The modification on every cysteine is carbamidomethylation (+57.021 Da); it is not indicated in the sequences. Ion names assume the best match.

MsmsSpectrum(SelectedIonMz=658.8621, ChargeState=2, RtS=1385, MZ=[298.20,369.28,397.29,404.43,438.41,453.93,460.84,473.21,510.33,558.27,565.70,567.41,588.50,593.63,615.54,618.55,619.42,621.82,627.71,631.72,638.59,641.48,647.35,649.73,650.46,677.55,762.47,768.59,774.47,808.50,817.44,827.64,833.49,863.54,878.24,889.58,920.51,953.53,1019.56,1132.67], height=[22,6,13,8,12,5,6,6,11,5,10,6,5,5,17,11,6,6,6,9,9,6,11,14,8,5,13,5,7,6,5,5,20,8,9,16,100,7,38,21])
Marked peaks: 298.20 -> b3; 369.28 -> a4; 397.29 -> b4; 460.84 -> y9(2+); 510.33 -> y10(2+); 615.54 -> y12(2+); 647.35 -> y6; 649.73 -> precursor-H2O(2+); 762.47 -> y7; 833.49 -> y8; 920.51 -> y9; 953.53 -> b10-NH3; 1019.56 -> y10; 1132.67 -> y11
Top candidate: SPLVSADTKATAR
Estimated probability: 0.99
Formula: C55H97N17O20
Monoisotopic mass: 1315.7096 Da
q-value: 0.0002
Observed mass: 1315.710 Da

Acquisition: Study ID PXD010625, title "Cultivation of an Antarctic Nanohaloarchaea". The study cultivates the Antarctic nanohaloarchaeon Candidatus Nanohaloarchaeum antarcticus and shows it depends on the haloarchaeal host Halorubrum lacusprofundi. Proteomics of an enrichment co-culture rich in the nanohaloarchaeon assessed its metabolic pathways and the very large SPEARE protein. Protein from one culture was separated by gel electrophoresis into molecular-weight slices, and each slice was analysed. Recorded for this sample: run type: fraction series; organism: Candidatus Nanohaloarchaeum antarcticus with Halorubrum lacusprofundi (enrichment co-culture); material: cells (whole cell protein extract); extract: SDS-PAGE gel slice, in-gel trypsin digest; fraction: gel slice 52-95 kDa. Enzyme: trypsin. The mass spectrometer used for acquisition was Orbitrap Fusion Lumos. Low-resolution MS/MS; allow 0.5 m/z on fragment masses.